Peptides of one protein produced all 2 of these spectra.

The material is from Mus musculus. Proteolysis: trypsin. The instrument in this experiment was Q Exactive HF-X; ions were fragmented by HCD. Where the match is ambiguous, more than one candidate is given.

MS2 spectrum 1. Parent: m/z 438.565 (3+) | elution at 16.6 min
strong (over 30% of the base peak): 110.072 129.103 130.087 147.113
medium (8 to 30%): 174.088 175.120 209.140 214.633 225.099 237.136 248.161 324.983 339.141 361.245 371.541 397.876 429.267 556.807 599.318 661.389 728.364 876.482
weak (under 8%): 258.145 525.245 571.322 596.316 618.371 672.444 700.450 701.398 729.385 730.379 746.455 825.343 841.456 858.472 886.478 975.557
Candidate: NSHVSQGDKITK
Posterior probability: 0.99
Other possibilities: none
Peaks accounted for: y1 (147.11) | y2 (248.16) | y3 (361.25) | y6 (661.39) | y8 (876.48) | y9 (975.56) | y10²⁺ (556.81) | y10³⁺ (371.54) | b3 (339.14) | b5 (525.25) | b8 (825.34) | y1-H2O (129.10) | y1-NH3 (130.09) | y8-H2O (858.47) | a2 (174.09) | int HV-CO (209.14) | int SH (225.10) | int HV (237.14) | imm. H (110.07)

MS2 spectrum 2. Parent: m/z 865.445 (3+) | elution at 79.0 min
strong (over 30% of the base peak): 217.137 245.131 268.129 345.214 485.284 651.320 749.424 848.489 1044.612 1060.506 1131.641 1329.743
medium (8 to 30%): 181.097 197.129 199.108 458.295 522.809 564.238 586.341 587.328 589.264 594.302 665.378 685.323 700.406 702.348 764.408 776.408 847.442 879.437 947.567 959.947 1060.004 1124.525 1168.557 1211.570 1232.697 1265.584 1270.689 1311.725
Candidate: LMETNIGFSSNAPTSPVVYQLPTK
Posterior probability: 0.99
Other possibilities: none
Peaks accounted for: y3 (345.21) | y4 (458.30) | y6 (749.42) | y7 (848.49) | y8 (947.57) | y9 (1044.61) | y9²⁺ (522.81) | y10 (1131.64) | y11 (1232.70) | y12 (1329.74) | y12²⁺ (665.38) | b2 (245.13) | b5 (589.26) | b6 (702.35) | b12 (1265.58) | y12-H2O (1311.73) | b6-NH3 (685.32) | a2 (217.14) | int PT-H2O (181.10) | int PV (197.13) | int PT (199.11) | int PVVYQL (700.41)

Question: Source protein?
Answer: MAX gene-associated protein (Mga, A2AWL7).